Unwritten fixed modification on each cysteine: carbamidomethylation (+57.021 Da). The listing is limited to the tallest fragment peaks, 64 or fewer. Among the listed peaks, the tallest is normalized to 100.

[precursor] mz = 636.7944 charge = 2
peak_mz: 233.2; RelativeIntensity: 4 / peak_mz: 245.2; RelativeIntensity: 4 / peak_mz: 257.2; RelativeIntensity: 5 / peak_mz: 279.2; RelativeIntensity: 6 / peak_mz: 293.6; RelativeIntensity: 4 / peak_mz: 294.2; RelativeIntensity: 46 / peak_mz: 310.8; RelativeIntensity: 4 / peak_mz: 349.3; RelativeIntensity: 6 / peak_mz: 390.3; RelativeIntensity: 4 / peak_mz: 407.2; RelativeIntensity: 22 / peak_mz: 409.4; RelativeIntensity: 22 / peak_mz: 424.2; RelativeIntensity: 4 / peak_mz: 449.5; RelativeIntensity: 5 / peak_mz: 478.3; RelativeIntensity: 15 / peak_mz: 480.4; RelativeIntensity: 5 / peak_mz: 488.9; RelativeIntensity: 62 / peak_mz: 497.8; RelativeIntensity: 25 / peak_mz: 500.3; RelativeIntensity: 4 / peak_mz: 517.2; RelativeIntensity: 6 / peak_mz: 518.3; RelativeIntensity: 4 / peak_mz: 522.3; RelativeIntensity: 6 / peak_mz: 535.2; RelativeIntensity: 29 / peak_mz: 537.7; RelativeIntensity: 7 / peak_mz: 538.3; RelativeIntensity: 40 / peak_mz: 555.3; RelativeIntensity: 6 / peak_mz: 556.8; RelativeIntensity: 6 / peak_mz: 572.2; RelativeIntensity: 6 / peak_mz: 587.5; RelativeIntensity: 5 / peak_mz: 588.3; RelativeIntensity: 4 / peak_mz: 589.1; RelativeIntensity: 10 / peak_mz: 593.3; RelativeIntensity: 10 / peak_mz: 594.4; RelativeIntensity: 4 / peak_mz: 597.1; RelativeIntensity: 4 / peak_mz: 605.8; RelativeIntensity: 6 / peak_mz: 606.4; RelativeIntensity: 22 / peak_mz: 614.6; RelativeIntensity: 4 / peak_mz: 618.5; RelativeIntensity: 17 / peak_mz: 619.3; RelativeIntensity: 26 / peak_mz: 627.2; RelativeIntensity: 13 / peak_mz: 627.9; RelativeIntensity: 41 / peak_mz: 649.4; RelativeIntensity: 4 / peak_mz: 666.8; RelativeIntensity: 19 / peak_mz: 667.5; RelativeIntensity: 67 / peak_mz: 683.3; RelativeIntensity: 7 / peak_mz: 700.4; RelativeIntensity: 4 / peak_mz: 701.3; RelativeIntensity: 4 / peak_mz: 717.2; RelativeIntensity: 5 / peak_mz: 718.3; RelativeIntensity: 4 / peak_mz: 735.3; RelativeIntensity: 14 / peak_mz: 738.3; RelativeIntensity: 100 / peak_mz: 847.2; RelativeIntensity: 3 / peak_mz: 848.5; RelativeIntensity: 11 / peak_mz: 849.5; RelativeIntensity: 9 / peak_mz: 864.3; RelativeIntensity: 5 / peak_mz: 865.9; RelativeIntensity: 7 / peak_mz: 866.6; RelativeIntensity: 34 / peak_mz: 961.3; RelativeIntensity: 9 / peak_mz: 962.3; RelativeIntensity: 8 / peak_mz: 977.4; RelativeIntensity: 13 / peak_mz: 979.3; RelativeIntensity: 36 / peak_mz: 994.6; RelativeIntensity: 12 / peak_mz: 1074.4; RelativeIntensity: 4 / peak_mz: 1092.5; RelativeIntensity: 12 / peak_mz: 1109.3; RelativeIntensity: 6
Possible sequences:
  YDQQAEEDLR(+6) (0.99)
Calculated mass: 1271.5725 Da; Mass error: +1.3 ppm; Backbone bonds with an ion: 9 of 9; Taxon: Mus musculus
Marked peaks:
peak_mz: 233.2; RelativeIntensity: 4; annotation: n/a / peak_mz: 245.2; RelativeIntensity: 4; annotation: n/a / peak_mz: 257.2; RelativeIntensity: 5; annotation: n/a / peak_mz: 279.2; RelativeIntensity: 6; annotation: b2+ / peak_mz: 293.6; RelativeIntensity: 4; annotation: n/a / peak_mz: 294.2; RelativeIntensity: 46; annotation: y2+ / peak_mz: 310.8; RelativeIntensity: 4; annotation: n/a / peak_mz: 349.3; RelativeIntensity: 6; annotation: n/a / peak_mz: 390.3; RelativeIntensity: 4; annotation: b3-NH3+ / peak_mz: 407.2; RelativeIntensity: 22; annotation: b3+ / peak_mz: 409.4; RelativeIntensity: 22; annotation: y3+ / peak_mz: 424.2; RelativeIntensity: 4; annotation: n/a / peak_mz: 449.5; RelativeIntensity: 5; annotation: n/a / peak_mz: 478.3; RelativeIntensity: 15; annotation: n/a / peak_mz: 480.4; RelativeIntensity: 5; annotation: n/a / peak_mz: 488.9; RelativeIntensity: 62; annotation: y8-H2O++ / peak_mz: 497.8; RelativeIntensity: 25; annotation: y8++ / peak_mz: 500.3; RelativeIntensity: 4; annotation: n/a / peak_mz: 517.2; RelativeIntensity: 6; annotation: b4-H2O+ / peak_mz: 518.3; RelativeIntensity: 4; annotation: n/a / peak_mz: 522.3; RelativeIntensity: 6; annotation: n/a / peak_mz: 535.2; RelativeIntensity: 29; annotation: b4+ / peak_mz: 537.7; RelativeIntensity: 7; annotation: n/a / peak_mz: 538.3; RelativeIntensity: 40; annotation: y4+ / peak_mz: 555.3; RelativeIntensity: 6; annotation: y9++ / peak_mz: 556.8; RelativeIntensity: 6; annotation: n/a / peak_mz: 572.2; RelativeIntensity: 6; annotation: n/a / peak_mz: 587.5; RelativeIntensity: 5; annotation: n/a / peak_mz: 588.3; RelativeIntensity: 4; annotation: b5-H2O+ / peak_mz: 589.1; RelativeIntensity: 10; annotation: n/a / peak_mz: 593.3; RelativeIntensity: 10; annotation: n/a / peak_mz: 594.4; RelativeIntensity: 4; annotation: n/a / peak_mz: 597.1; RelativeIntensity: 4; annotation: n/a / peak_mz: 605.8; RelativeIntensity: 6; annotation: n/a / peak_mz: 606.4; RelativeIntensity: 22; annotation: b5+ / peak_mz: 614.6; RelativeIntensity: 4; annotation: n/a / peak_mz: 618.5; RelativeIntensity: 17; annotation: n/a / peak_mz: 619.3; RelativeIntensity: 26; annotation: n/a / peak_mz: 627.2; RelativeIntensity: 13; annotation: n/a / peak_mz: 627.9; RelativeIntensity: 41; annotation: precursor-H2O++ / peak_mz: 649.4; RelativeIntensity: 4; annotation: y5-H2O+ / peak_mz: 666.8; RelativeIntensity: 19; annotation: n/a / peak_mz: 667.5; RelativeIntensity: 67; annotation: y5+ / peak_mz: 683.3; RelativeIntensity: 7; annotation: n/a / peak_mz: 700.4; RelativeIntensity: 4; annotation: n/a / peak_mz: 701.3; RelativeIntensity: 4; annotation: n/a / peak_mz: 717.2; RelativeIntensity: 5; annotation: b6-H2O+ / peak_mz: 718.3; RelativeIntensity: 4; annotation: n/a / peak_mz: 735.3; RelativeIntensity: 14; annotation: b6+ / peak_mz: 738.3; RelativeIntensity: 100; annotation: y6+ / peak_mz: 847.2; RelativeIntensity: 3; annotation: b7-NH3+ / peak_mz: 848.5; RelativeIntensity: 11; annotation: y7-H2O+ / peak_mz: 849.5; RelativeIntensity: 9; annotation: n/a / peak_mz: 864.3; RelativeIntensity: 5; annotation: b7+ / peak_mz: 865.9; RelativeIntensity: 7; annotation: n/a / peak_mz: 866.6; RelativeIntensity: 34; annotation: y7+ / peak_mz: 961.3; RelativeIntensity: 9; annotation: b8-H2O+ / peak_mz: 962.3; RelativeIntensity: 8; annotation: n/a / peak_mz: 977.4; RelativeIntensity: 13; annotation: y8-NH3+ / peak_mz: 979.3; RelativeIntensity: 36; annotation: b8+ / peak_mz: 994.6; RelativeIntensity: 12; annotation: y8+ / peak_mz: 1074.4; RelativeIntensity: 4; annotation: b9-H2O+ / peak_mz: 1092.5; RelativeIntensity: 12; annotation: b9+ / peak_mz: 1109.3; RelativeIntensity: 6; annotation: n/a

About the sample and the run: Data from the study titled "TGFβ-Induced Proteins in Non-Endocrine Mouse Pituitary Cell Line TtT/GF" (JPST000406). Species: Mus musculus. Sample details: strain: TtT/GF; material: cultured cells; silac mix: vehicle (light) and SB431542 TGFβ receptor I inhibitor (heavy); fraction: fraction 1. Proteins were cut into peptides with trypsin. The instrument in this experiment was LTQ Orbitrap. Fragment m/z values are accurate only to about 0.5.